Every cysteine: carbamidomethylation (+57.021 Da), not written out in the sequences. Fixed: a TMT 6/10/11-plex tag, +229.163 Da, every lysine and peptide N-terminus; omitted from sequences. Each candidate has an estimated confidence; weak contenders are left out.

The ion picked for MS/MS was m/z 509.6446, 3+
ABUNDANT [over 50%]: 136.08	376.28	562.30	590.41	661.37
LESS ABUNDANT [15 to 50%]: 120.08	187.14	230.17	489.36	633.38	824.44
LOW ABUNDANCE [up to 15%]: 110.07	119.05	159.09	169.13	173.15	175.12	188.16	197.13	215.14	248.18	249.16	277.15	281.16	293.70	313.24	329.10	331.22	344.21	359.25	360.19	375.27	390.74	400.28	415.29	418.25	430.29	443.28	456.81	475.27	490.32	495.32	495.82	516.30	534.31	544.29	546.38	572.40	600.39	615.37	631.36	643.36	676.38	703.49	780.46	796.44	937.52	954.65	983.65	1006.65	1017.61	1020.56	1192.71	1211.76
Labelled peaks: 376.28 -> y1 +K, 489.36 -> y2 +L, 590.41 -> y3 +T, 703.49 -> y4 +I, 331.22 -> b1 +T, 418.25 -> b2 +S, 475.27 -> b3 +G, 562.30 -> b4 +S, 661.37 -> b5 +V, 824.44 -> b6 +Y, 937.52 -> b7 +I, 359.25 -> y1-NH3, 572.40 -> y3-H2O, 544.29 -> b4-H2O, 643.36 -> b5-H2O, 1020.56 -> b8-H2O, 534.31 -> a4, 633.38 -> a5, 796.44 -> a6, 187.14 -> int IT-CO, 197.13 -> int IT-H2O, 215.14 -> int IT, 249.16 -> int YI-CO, 277.15 -> int YI, 136.08 -> imm. Y, 230.17 -> whole tag
Putative IDs:
* TSGSVYITLK, probability 99%
Formula: C64[13C]8H121N13[15N]2O20; Theoretical neutral mass: 1525.9121 Da; Share of listed intensity explained: 81%; Bonds covered: 9 of 9; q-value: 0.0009; Source protein: Signal recognition particle 14 kDa protein (SRP14, P37108); Observed mass: 1525.912 Da; Order not fixed by the main ion series: none

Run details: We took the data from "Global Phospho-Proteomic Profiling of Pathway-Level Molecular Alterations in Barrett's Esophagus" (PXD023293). In terms of species, the sample is from Homo sapiens. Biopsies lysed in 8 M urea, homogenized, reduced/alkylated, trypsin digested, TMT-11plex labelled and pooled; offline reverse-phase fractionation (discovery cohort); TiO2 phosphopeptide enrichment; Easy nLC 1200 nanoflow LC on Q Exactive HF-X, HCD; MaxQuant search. Recorded for this sample: material: esophageal biopsy; multiplexed: Barrett's esophagus, paired adjacent normal and non-Barrett's control biopsies. Protease: trypsin. Measured on Q Exactive HF-X. Where isotope peaks gave a fragment's charge, it was converted to its singly charged m/z.